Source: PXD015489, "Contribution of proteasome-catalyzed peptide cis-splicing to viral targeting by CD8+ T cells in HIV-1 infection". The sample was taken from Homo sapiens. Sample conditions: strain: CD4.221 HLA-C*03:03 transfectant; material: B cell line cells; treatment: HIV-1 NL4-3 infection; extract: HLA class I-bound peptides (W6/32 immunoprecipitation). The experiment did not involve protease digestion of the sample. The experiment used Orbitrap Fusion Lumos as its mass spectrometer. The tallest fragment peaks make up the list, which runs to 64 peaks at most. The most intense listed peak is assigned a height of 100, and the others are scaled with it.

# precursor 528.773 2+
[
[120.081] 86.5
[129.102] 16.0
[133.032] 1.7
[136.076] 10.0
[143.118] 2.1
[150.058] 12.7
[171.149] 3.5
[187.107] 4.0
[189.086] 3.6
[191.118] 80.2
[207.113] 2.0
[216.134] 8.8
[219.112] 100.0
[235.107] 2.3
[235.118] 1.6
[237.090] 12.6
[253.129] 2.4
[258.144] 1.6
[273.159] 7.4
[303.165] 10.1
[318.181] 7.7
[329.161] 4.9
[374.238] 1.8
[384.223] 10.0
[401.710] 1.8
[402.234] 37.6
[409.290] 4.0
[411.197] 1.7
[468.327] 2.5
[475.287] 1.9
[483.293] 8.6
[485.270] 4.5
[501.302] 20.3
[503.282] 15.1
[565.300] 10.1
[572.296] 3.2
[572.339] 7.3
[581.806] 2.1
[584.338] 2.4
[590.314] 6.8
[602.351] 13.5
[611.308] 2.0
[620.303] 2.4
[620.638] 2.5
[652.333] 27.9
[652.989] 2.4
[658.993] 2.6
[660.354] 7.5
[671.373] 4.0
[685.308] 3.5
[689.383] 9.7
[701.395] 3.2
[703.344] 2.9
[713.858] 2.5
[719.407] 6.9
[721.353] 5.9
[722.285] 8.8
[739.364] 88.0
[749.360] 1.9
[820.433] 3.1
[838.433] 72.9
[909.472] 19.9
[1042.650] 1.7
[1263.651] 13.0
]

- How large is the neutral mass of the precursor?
  The expression (m/z − 1.00728) × 2 evaluates to 1055.531 Da.

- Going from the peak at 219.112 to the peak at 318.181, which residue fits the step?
  A gap of 99.069 fits valine (V), residue mass 99.068.

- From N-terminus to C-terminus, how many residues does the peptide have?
  10 residues long.

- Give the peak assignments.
  120.08,imm F
150.06,y1
187.11,internal VS
189.09,internal TS
191.12,a2
216.13,internal SK
219.11,b2
237.09,y2
258.14,internal AVS
303.17,internal SSK
318.18,b3
402.23,internal VSSK
565.30,y5
652.33,y6
701.40,b7-18
719.41,b7
721.35,y7-18
739.36,y7
838.43,y8
909.47,y9

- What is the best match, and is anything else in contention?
  FAVSSKVTSM
Estimated confidence: 99%

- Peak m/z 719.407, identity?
  m/z 719.407 is b7: the first 7 residues (FAVSSKV), charge 1+.

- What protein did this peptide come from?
  Charged multivesicular body protein 2b (CHMP2B, Q9UQN3), residues 76 to 85.

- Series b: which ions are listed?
  b2, b3 and b7.

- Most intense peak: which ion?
  m/z 219.112 is assigned as b2, that is, the first 2 residues (FA), charge 1+.